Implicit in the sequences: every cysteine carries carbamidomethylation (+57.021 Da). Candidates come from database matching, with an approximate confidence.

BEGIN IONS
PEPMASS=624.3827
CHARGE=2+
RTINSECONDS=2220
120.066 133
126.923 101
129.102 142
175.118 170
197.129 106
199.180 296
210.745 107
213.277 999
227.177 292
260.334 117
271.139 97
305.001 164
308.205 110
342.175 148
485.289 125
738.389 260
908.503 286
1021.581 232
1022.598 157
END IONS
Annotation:
- 175.118: y1+ +R
- 738.389: y7+
- 908.503: y9+ +GL
- 1021.581: y10+ +I
- 227.177: b2+ +IL
- 199.180: a2+
- 271.139: internal-AQA
Assignment: ILIGLAQAGVHR, probability 0.90
Chemical formula: C56H98N18O14; Monoisotopic mass: 1246.7510 Da; Intensity explained: 40%; Backbone bonds with an ion: 4 of 11; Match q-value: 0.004; Measured neutral mass: 1246.751 Da; Order not fixed by the main ion series: G4-L5, A6-H11

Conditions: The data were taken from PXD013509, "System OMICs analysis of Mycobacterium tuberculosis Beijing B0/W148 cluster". Species sampled: Mycobacterium tuberculosis. Recorded for this sample: material: cells; medium: Middlebrook 7H9 with OADC; extract: whole-cell lysate, in-gel trypsin digest. Enzymatic digestion was performed using trypsin. Data were collected on Q Exactive.